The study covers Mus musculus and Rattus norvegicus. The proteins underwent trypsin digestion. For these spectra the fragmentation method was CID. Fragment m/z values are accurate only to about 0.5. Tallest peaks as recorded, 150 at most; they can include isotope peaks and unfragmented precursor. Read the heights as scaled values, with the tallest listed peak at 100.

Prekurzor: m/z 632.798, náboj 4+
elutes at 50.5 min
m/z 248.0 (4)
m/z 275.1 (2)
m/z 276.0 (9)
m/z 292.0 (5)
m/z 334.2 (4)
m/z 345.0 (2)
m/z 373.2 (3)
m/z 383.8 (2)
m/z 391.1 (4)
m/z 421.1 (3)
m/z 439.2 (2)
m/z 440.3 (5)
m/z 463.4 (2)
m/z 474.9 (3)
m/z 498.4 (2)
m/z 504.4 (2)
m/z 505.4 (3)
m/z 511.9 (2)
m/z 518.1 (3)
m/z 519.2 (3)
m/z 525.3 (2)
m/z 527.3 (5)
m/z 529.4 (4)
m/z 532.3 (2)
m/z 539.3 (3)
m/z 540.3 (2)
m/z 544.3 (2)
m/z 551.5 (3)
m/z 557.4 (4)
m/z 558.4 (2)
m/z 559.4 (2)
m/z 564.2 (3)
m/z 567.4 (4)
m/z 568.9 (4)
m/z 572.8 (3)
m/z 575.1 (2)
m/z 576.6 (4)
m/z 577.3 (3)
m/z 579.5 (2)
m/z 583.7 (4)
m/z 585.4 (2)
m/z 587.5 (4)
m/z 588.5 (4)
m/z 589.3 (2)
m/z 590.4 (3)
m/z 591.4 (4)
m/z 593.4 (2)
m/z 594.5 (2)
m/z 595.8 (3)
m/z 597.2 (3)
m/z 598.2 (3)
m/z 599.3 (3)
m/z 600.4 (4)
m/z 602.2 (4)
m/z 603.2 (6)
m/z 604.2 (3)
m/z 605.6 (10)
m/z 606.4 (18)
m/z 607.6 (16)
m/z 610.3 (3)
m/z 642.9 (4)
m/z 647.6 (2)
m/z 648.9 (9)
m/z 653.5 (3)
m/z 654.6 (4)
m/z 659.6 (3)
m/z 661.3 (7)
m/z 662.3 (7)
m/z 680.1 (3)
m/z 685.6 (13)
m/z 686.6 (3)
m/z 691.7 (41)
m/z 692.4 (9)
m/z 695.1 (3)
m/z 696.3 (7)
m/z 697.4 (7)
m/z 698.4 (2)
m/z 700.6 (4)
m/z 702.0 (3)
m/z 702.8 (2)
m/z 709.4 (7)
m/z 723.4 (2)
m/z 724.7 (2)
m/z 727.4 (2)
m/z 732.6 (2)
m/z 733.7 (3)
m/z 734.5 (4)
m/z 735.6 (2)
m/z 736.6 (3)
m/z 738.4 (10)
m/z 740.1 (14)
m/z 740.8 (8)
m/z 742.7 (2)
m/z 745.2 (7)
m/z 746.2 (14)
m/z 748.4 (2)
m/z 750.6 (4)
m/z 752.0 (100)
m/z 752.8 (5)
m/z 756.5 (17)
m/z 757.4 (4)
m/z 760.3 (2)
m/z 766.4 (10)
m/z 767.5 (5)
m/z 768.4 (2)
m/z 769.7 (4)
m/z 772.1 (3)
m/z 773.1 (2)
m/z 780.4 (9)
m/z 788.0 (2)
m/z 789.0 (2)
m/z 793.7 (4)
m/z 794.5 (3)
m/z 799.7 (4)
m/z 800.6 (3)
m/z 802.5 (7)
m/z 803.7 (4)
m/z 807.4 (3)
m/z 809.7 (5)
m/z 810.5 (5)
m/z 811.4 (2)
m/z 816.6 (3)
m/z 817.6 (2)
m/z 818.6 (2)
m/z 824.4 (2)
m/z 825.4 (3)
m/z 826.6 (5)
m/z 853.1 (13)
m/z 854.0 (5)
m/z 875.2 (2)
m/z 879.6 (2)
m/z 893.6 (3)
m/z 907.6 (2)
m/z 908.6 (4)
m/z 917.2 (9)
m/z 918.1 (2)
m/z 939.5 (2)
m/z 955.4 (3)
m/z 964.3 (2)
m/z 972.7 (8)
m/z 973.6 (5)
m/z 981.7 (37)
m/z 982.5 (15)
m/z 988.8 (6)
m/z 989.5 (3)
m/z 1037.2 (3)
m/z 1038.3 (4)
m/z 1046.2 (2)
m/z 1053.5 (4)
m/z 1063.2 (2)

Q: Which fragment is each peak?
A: 276.0 -> b(2); 439.2 -> b(3); 606.4 -> y(5); 691.7 -> y(17)-H2O+++ or y(17)-NH3+++; 696.3 -> b(5); 738.4 -> y(12)++; 752.0 -> y(18)+++; 766.4 -> y(6); 767.5 -> y(6) 13C; 853.1 -> y(14)++; 917.2 -> y(15)++; 972.7 -> y(16)-H2O++; 981.7 -> y(16)++; 1053.5 -> b(8)

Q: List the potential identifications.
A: TC[+71.0371]YQEQTQSHVSWLC[+57.0215]SKPFK (strong, 85%)

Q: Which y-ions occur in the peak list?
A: y5, y6, y12, y14, y15, y16 and y18.